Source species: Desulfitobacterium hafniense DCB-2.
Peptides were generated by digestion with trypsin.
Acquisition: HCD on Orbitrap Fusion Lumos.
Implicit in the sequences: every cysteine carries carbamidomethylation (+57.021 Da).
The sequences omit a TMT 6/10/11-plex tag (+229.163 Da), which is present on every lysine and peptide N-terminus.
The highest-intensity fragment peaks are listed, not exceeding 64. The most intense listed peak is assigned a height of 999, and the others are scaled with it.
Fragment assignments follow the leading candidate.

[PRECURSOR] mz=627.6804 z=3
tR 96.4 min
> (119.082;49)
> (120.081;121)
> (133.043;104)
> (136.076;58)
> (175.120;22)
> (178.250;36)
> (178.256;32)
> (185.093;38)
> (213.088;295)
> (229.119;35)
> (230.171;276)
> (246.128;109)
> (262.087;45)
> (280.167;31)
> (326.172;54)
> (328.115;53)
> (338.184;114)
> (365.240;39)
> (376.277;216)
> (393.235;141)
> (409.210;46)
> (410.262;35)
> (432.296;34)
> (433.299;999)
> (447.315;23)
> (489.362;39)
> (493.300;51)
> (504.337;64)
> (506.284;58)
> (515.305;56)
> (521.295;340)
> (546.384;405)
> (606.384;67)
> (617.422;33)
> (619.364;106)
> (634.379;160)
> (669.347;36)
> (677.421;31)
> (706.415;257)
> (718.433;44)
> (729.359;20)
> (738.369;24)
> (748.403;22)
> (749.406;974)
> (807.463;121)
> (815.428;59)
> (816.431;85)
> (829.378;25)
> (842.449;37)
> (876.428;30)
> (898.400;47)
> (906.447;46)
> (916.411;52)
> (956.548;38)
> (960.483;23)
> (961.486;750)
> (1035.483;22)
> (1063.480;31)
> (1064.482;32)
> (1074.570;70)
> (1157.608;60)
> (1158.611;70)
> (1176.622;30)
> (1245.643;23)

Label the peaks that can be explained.
376.277 → y1
433.299 → y2
546.384 → y3
706.415 → y4
807.463 → y5
393.235 → b1
521.295 → b2
634.379 → b3
749.406 → b4
961.486 → b6
1074.570 → b7
1157.608 → b8-H2O
365.240 → a1
493.300 → a2
606.384 → a3
185.093 → DP-CO internal
213.088 → DP internal
229.119 → ID internal
262.087 → TC internal
326.172 → IDP internal
328.115 → DPD internal
133.043 → imm. C(cam)
136.076 → imm. Y
230.171 → tag ion
1158.611 → b8-H2O iso1

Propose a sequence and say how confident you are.
YQIDPDLTCLGK
Est. probability: 99%

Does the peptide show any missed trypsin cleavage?
None present.